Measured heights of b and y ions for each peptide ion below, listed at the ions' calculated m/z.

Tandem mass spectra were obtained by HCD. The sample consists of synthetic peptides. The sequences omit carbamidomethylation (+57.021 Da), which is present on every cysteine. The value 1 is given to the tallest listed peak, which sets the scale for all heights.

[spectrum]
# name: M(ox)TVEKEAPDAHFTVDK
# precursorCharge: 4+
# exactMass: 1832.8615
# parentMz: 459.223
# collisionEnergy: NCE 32
m/z	Intensity	label
147.11	1.000	y1
249.09	0.146	b2
262.14	0.340	y2
343.84	0.230	y9³⁺
361.21	0.155	y3
373.70	0.165	y6²⁺
409.21	0.427	y7²⁺
453.23	0.169	y12³⁺
462.26	0.273	y4
466.73	0.256	y8²⁺
496.24	0.146	y13³⁺
515.25	0.888	y9²⁺
529.27	0.174	y14³⁺
550.77	0.218	y10²⁺
605.30	0.056	b5
609.32	0.449	y5
615.29	0.092	y11²⁺
679.34	0.167	y12²⁺
746.38	0.235	y6
805.38	0.064	b7
817.42	0.149	y7
932.45	0.100	y8
1029.50	0.108	y9

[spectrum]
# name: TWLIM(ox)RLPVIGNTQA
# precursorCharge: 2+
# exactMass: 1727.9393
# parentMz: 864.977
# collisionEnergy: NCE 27
m/z	Intensity	label
218.11	0.301	y2
288.13	0.506	b2
319.16	0.246	y3
401.22	0.261	b3
433.20	0.066	y4
465.77	0.025	b7²⁺
490.23	0.288	y5
563.83	0.103	b9²⁺
603.31	0.405	y6
620.37	0.051	b10²⁺
648.88	0.042	b11²⁺
661.34	0.028	b5
702.38	0.027	y7
705.90	0.056	b12²⁺
721.41	0.031	y13²⁺
756.42	0.244	b13²⁺
799.43	0.616	y8
817.44	0.200	b6
820.45	0.058	b14²⁺
912.51	0.066	y9
930.52	0.867	b7
1027.58	0.042	b8
1068.62	0.090	y10
1126.64	0.696	b9
1215.65	0.143	y11
1239.73	1.000	b10
1296.75	0.125	b11
1328.74	0.137	y12
1410.79	0.172	b12
1441.82	0.090	y13
1511.84	0.124	b13

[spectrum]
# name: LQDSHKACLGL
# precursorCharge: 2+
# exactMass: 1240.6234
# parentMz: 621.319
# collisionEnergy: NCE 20
m/z	Intensity	label
242.15	0.305	b2
302.21	0.059	y3
357.18	0.126	b3
444.21	0.069	b4
462.24	0.044	y4
470.72	0.097	b8²⁺
500.75	0.180	y9²⁺
527.26	1.000	b9²⁺
533.28	0.059	y5
555.77	0.542	b10²⁺
564.78	0.341	y10²⁺
581.27	0.122	b5
661.37	0.138	y6
709.36	0.053	b6
780.40	0.042	b7
798.43	0.104	y7
885.46	0.109	y8
940.43	0.124	b8
1000.49	0.422	y9
1053.51	0.039	b9

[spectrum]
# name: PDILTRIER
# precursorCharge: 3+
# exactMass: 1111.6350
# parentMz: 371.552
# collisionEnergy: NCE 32
m/z	Intensity	label
175.12	0.332	y1
213.09	0.148	b2
287.18	0.016	y4²⁺
304.16	0.038	y2
326.17	0.027	b3
337.70	0.064	y5²⁺
348.71	0.006	b6²⁺
394.24	0.208	y6²⁺
417.25	0.091	y3
439.26	0.003	b4
450.78	0.756	y7²⁺
508.30	1.000	y8²⁺
573.35	0.005	y4
674.39	0.017	y5
787.48	0.015	y6

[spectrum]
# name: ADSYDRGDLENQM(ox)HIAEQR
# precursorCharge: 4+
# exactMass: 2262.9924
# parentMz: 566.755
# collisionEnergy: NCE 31
m/z	Intensity	label
175.12	0.090	y1
187.07	0.526	b2
274.10	0.045	b3
303.18	0.345	y2
377.20	0.127	y6²⁺
432.22	0.077	y3
450.72	0.046	y7²⁺
503.26	0.436	y4
514.75	0.021	y8²⁺
571.61	0.094	y14³⁺
571.77	0.191	y9²⁺
609.95	0.180	y15³⁺
616.34	0.271	y5
636.29	0.062	y10²⁺
664.31	0.212	y16³⁺
692.84	0.068	y11²⁺
693.32	1.000	y17³⁺
731.66	0.375	y18³⁺
753.40	0.283	y6
778.86	0.026	y13²⁺
880.34	0.056	b8
881.38	0.021	b15²⁺
900.44	0.066	y7

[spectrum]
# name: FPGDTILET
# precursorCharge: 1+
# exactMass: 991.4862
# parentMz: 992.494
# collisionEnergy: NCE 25
m/z	Intensity	label
245.13	0.052	b2
249.11	0.017	y2
302.15	0.022	b3
362.19	0.042	y3
417.18	0.256	b4
518.22	0.268	b5
576.32	0.035	y5
631.31	0.803	b6
744.39	0.771	b7
748.37	0.019	y7
845.43	0.418	y8
873.44	1.000	b8

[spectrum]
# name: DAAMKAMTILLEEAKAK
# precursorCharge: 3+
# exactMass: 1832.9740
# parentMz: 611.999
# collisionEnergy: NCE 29
m/z	Intensity	label
147.11	0.111	y1
187.07	0.219	b2
218.15	0.091	y2
258.11	0.175	b3
338.19	0.046	y6²⁺
346.24	0.090	y3
389.15	0.056	b4
394.73	0.314	y7²⁺
410.69	0.083	b8²⁺
417.28	0.185	y4
451.27	0.271	y8²⁺
467.23	0.119	b9²⁺
507.81	0.051	y9²⁺
517.24	0.022	b5
523.77	0.150	b10²⁺
546.32	0.404	y5
558.34	0.023	y10²⁺
580.31	0.037	b11²⁺
588.28	0.064	b6
644.84	0.016	b12²⁺
659.38	0.104	y12²⁺
675.37	0.991	y6
719.32	0.112	b7
723.42	0.168	y13²⁺
788.45	1.000	y7
788.94	0.178	y14²⁺
820.37	0.507	b8
824.46	0.176	y15²⁺
844.44	0.063	b16²⁺
901.54	0.461	y8
933.45	0.555	b9
1014.62	0.038	y9
1046.54	0.262	b10
1115.67	0.016	y10
1159.62	0.027	b11
1317.74	0.018	y12

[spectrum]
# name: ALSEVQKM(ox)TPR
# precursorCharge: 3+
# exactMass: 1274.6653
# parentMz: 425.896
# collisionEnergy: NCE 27
m/z	Intensity	label
175.12	0.039	y1
185.13	0.117	b2
272.17	0.031	y2
324.68	0.019	y5²⁺
373.22	0.035	y3
388.71	0.028	y6²⁺
438.24	0.138	y7²⁺
500.27	0.010	b5
502.76	0.060	b9²⁺
502.76	0.060	y8²⁺
520.25	0.078	y4
546.28	1.000	y9²⁺
602.82	0.139	y10²⁺
648.35	0.088	y5
776.41	0.063	y6
875.48	0.026	y7
903.46	0.009	b8